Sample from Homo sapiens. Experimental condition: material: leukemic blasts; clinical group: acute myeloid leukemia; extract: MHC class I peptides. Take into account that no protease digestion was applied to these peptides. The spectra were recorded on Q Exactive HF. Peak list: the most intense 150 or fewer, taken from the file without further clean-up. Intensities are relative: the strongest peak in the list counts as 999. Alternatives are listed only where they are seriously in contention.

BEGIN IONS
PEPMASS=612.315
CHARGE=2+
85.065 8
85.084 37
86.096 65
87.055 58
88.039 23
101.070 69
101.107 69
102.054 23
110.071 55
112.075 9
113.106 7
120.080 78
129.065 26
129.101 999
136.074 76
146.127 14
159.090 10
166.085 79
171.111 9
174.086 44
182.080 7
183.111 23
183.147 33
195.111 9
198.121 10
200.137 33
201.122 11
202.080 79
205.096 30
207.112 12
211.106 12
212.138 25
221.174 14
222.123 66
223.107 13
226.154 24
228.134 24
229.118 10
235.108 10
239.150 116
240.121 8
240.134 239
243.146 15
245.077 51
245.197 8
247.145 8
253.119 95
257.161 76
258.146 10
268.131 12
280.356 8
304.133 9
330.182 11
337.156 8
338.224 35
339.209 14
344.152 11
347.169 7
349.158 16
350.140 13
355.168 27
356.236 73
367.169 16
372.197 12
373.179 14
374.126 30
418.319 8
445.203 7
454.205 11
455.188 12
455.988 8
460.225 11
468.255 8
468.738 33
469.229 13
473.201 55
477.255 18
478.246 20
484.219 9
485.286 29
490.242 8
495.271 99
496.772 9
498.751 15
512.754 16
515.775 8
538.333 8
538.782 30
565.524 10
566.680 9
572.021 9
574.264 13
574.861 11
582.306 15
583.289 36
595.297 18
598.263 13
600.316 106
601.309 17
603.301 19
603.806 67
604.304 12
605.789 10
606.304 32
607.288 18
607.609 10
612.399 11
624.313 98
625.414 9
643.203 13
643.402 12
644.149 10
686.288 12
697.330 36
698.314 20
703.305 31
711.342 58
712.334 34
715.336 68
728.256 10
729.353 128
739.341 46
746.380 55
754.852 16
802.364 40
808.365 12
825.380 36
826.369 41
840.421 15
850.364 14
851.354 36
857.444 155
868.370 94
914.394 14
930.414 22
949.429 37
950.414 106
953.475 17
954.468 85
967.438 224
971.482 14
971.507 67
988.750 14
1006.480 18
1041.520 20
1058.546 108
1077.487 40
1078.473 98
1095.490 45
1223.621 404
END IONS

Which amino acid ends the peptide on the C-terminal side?
It is phenylalanine (F).

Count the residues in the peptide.
It contains 10 residues.

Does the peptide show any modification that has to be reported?
No, none to report.

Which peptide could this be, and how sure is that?
KQVEDEKNSF (confidence 99%)

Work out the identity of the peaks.
imm. N 87.055 | imm. D 88.039 | imm. Q 101.070 | a1 101.107 | imm. E 102.054 | imm. F 120.080 | y1 166.085 | internal QV 228.134 | internal VE 229.118 | y2-H2O 235.108 | b2-H2O 239.150 | b2-NH3 240.134 | internal KN 243.146 | internal ED 245.077 | y2 253.119 | b2 257.161 | internal EK 258.146 | y5-NH3 2+ 304.133 | internal KNS 330.182 | b3-H2O 338.224 | b3-NH3 339.209 | internal VED 344.152 | y3-H2O 349.158 | y3-NH3 350.140 | internal DEK-H2O 355.168 | b3 356.236 | y3 367.169 | internal EKN 372.197 | internal DEK 373.179 | internal EDE 374.126 | b4-NH3 468.255 | internal VEDE 473.201 | y4-H2O 477.255 | y4-NH3 478.246 | y8 2+ 484.219 | b4 485.286 | y4 495.271 | b5-H2O 582.306 | b5-NH3 583.289 | b5 600.316 | b5 M+1 601.309 | p-H2O 2+ 603.301 | p-NH3 2+ 603.806 | p-NH3 2+ M+1 604.304 | y5-H2O 606.304 | y5-NH3 607.288 | y5 624.313 | b6-H2O 711.342 | b6-NH3 712.334 | b6 729.353 | y6 739.341 | b7-NH3 840.421 | y7-H2O 850.364 | y7-NH3 851.354 | b7 857.444 | y7 868.370 | y8-H2O 949.429 | y8-NH3 950.414 | b8-H2O 953.475 | b8-NH3 954.468 | y8 967.438 | b8 971.482 | b9-NH3 1041.520 | b9 1058.546 | y9-H2O 1077.487 | y9-NH3 1078.473 | y9 1095.490 | p 1223.621

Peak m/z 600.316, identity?
At m/z 600.316 the ion is b5, which denotes the first 5 residues (KQVED), charge 1+.

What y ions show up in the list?
y1, y2, y3, y4, y5, y6, y7, y8 and y9.